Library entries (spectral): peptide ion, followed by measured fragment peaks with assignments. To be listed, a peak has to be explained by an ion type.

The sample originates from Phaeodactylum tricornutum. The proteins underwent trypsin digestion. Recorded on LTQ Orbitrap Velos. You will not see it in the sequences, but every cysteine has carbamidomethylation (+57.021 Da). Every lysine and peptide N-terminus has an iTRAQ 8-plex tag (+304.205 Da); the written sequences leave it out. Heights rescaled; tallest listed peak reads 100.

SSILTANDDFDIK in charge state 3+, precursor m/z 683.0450
• 173.092 (6%) int. TA
• 186.087 (4%) int. AN
• 197.129 (6%) int. LT-H2O
• 215.139 (5%) int. LT
• 230.077 (8%) int. ND
• 263.104 (6%) int. DF
• 301.114 (6%) int. AND
• 305.209 (11%) intact tag
• 345.105 (7%) int. NDD
• 392.245 (8%) b1
• 402.162 (5%) int. TAND
• 416.141 (5%) int. ANDD
• 451.316 (100%) y1
• 461.263 (7%) b2-H2O
• 479.275 (25%) b2
• 564.405 (41%) y2
• 574.347 (8%) b3-H2O
• 592.358 (59%) b3
• 679.426 (44%) y3
• 705.441 (55%) b4
• 788.481 (21%) b5-H2O
• 806.489 (22%) b5
• 826.498 (16%) y4
• 859.520 (8%) b6-H2O
• 877.528 (15%) b6
• 941.529 (11%) y5
• 991.568 (5%) b7
• 1056.546 (7%) y6
• 1170.593 (6%) y7
• 1221.626 (14%) b9
• 1466.709 (4%) b11-NH3
• 1483.720 (9%) b11
Probability correct: 99%

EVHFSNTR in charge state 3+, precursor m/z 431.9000
• 110.071 (54%) Imm-H
• 175.119 (6%) y1
• 209.139 (3%) int. VH-CO
• 237.135 (10%) int. VH
• 305.210 (5%) intact tag
• 312.658 (3%) y5²⁺
• 335.693 (66%) b3²⁺
• 381.188 (50%) y6²⁺
• 390.209 (3%) y3
• 409.227 (10%) b4²⁺
• 425.896 (16%) prec-H2O³⁺
• 434.252 (56%) b1
• 477.242 (47%) y4
• 505.327 (6%) a2
• 533.321 (63%) b2
• 560.294 (2%) b7²⁺
• 606.304 (2%) y5-H2O
• 624.310 (100%) y5
• 670.380 (7%) b3
• 761.369 (12%) y6
Probability correct: 99%